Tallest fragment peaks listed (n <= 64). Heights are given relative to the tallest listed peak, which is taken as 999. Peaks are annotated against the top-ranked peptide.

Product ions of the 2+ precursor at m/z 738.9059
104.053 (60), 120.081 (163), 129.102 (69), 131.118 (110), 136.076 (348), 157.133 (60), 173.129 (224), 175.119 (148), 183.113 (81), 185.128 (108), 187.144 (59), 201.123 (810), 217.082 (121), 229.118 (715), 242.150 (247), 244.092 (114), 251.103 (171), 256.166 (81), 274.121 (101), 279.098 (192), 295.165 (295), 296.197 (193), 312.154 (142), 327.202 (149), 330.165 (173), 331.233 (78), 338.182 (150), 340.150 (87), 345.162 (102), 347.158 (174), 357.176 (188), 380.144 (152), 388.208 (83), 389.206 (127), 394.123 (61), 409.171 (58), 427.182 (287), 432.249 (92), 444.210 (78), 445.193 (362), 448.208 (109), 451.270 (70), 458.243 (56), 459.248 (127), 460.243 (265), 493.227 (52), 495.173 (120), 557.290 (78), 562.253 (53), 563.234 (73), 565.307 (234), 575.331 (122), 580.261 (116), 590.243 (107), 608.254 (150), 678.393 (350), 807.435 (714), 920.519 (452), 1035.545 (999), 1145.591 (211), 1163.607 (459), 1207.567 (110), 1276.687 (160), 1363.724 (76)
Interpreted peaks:
y1: 175.12
y2: 338.18
y3: 451.27
y4: 565.31
y5: 678.39
y6: 807.44
y7: 920.52
y8: 1035.55
y9: 1163.61
y10: 1276.69
y11: 1363.72
b2: 201.12
b5: 557.29
y9-H2O: 1145.59
b2-H2O: 183.11
b3-H2O: 296.20
a2: 173.13
internal-DI: 229.12
internal-LQ: 242.15
internal-QD: 244.09
internal-LQD: 357.18
internal-SLQD: 444.21
immonium Y: 136.08
Match: LSLQDIELNLYR [secure]
Elemental formula: C66H109N17O21; Monoisotopic mass: 1475.7984 Da; Precursor mass error: -0.8 ppm; Matched intensity: 58%; Cleavages seen: 11 of 11; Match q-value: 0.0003; From protein: Death domain-containing protein (NEMVEDRAFT_v1g237924, A7RFT1); Location: 270-281; Taxon: Nematostella vectensis; Residues the ladder does not order: none

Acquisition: The sample originates from Nematostella vectensis. The enzyme used for digestion was trypsin. Instrument = Q Exactive. Fragment peaks have been charge-reduced to 1+ wherever their charge could be determined.